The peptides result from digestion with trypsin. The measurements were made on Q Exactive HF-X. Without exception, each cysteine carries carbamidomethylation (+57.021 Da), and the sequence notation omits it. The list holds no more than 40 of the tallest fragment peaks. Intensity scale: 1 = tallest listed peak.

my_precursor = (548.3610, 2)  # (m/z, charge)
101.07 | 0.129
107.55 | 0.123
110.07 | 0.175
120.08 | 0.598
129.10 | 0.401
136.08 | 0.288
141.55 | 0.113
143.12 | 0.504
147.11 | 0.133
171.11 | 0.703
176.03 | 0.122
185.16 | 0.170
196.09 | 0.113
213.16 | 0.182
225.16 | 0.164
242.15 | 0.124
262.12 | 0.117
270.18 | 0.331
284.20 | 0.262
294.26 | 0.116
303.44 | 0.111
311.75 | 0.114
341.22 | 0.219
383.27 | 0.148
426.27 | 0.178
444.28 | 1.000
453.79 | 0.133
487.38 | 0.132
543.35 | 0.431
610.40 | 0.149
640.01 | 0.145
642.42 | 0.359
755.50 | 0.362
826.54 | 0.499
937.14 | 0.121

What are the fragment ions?
ion	m/z
y1	147.11
y4	444.28
y5	543.35
y6	642.42
y7	755.50
y8	826.54
b2	171.11
b3	270.18
b4	341.22
y1-H2O	129.10
y4-H2O	426.27
a2	143.12
int. LV-CO	185.16
int. LV	213.16
int. LVA	284.20
int. VALV	383.27

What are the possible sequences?
GLVALVVPSLK
Assignment confidence: 0.99

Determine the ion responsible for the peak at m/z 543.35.
The ion at m/z 543.35 is y5, corresponding to the last 5 residues (VPSLK), charge 1+.

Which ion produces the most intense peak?
The peak at m/z 444.28 comes from y4, that is, the last 4 residues (PSLK), charge 1+.

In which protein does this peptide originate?
Epoxide hydrolase EphG (ephG, O33283, Mycobacterium tuberculosis), residues 136 to 146.

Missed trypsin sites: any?
None were missed.